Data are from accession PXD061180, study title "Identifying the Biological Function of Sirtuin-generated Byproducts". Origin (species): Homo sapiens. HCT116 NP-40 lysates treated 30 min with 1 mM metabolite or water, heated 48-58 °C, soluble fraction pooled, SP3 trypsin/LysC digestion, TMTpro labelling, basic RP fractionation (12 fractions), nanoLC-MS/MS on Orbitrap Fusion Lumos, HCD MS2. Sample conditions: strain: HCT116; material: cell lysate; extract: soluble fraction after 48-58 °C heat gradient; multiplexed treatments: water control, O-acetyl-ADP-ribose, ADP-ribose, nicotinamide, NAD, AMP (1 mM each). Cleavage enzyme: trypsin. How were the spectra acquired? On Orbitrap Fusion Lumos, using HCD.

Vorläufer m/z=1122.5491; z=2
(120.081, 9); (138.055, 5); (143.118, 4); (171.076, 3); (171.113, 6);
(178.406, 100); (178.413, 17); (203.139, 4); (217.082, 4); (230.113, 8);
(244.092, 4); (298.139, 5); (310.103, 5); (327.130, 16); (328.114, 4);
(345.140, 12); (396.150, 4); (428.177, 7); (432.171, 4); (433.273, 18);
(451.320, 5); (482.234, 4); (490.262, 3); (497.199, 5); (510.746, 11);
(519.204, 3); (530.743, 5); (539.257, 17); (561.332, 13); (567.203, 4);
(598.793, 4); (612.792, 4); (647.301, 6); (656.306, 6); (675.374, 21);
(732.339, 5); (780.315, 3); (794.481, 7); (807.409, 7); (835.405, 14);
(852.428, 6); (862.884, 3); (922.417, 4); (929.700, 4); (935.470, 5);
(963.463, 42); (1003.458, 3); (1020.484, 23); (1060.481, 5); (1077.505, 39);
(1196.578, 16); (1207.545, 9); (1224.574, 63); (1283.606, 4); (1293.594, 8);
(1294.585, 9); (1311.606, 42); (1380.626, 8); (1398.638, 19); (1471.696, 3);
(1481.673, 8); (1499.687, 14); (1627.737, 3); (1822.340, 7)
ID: (tmtpro)-QQNC(cam)QGGFSSTQDTVVAL
Estimated probability: 99%
Next best: none close
Modified residues: a TMTpro tag on the N-terminus and carbamidomethylation on C4 | Molecular formula: C87[13C]7H151N25[15N]2O34S | Theoretical neutral mass: 2243.0813 Da | Explained intensity: 64% | Cleavages seen: 13 of 17 | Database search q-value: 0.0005 | Source protein: Alpha-2-macroglobulin (A2M, Q7SIH1) | Location: 1278-1295 | Taxon: Bos taurus | Stretches of unproven order: D13-V16, A17-L18
Fragment assignments:
y2: 203.139
b1: 433.273
b2: 561.332
b3: 675.374
b4: 835.405
b5: 963.463
b6: 1020.484
b7: 1077.505
b8: 1224.574
b9: 1311.606
b10: 1398.638
b11: 1499.687
b12: 1627.737
b6-NH3: 1003.458
b7-NH3: 1060.481
b8-NH3: 1207.545
b9-H2O: 1293.594
b9-NH3: 1294.585
b10-H2O: 1380.626
b11-H2O: 1481.673
a4: 807.409
a5: 935.470
a8: 1196.578
a9: 1283.606
a11: 1471.696
internal VA-CO: 143.118
internal VA: 171.113
internal DT: 217.082
internal TQ: 230.113
internal QD: 244.092
internal TQD-H2O: 327.130
internal TQD: 345.140
internal STQD: 432.171
imm F: 120.081